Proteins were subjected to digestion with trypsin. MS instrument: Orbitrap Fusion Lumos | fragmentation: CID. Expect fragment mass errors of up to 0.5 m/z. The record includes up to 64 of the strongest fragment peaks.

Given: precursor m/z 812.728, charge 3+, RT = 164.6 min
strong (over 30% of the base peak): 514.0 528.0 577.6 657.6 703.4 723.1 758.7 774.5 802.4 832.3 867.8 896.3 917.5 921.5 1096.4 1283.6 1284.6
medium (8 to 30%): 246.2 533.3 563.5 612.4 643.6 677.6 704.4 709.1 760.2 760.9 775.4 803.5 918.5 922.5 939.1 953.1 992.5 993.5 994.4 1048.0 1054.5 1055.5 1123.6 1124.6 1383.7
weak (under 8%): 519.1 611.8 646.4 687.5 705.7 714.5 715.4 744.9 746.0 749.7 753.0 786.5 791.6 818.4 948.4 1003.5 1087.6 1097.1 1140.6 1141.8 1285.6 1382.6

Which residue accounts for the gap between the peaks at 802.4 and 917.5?
Gap: 115.1 | Match: aspartate (D) | Residue mass: 115.0

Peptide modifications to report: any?
Affirmative: a TMT 6/10/11-plex tag on the N-terminus, carbamidomethylation on C2 and carbamidomethylation on C9.

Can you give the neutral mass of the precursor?
Taking the proton mass 1.00728 off the m/z and then multiplying by 3 gives 2435.162 Da.

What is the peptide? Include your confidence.
[TMT6plex]-IC[Carbamidomethyl]ALDDHVC[Carbamidomethyl]MAFAGLTADAR
Est. probability: 0.99

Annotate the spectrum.
246.2 y2
533.3 y5
646.4 y6
703.4 y7
774.5 y8
921.5 y9
992.5 y10
1123.6 y11
1283.6 y12
1382.6 y13
760.2 y14²⁺
687.5 b4
802.4 b5
917.5 b6
1054.5 b7
528.0 b7²⁺
577.6 b8²⁺
657.6 b9²⁺
723.1 b10²⁺
758.7 b11²⁺
832.3 b12²⁺
867.8 b13²⁺
896.3 b14²⁺
1096.4 b18²⁺
704.4 y7 13C
775.4 y8 13C
803.5 b5 13C
918.5 b6 13C
922.5 y9 13C
1055.5 b7 13C
1124.6 y11 13C

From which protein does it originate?
Isoform 3 of Proteasome subunit alpha-type 8 (PSMA8, Q8TAA3-5), residues 64 to 83.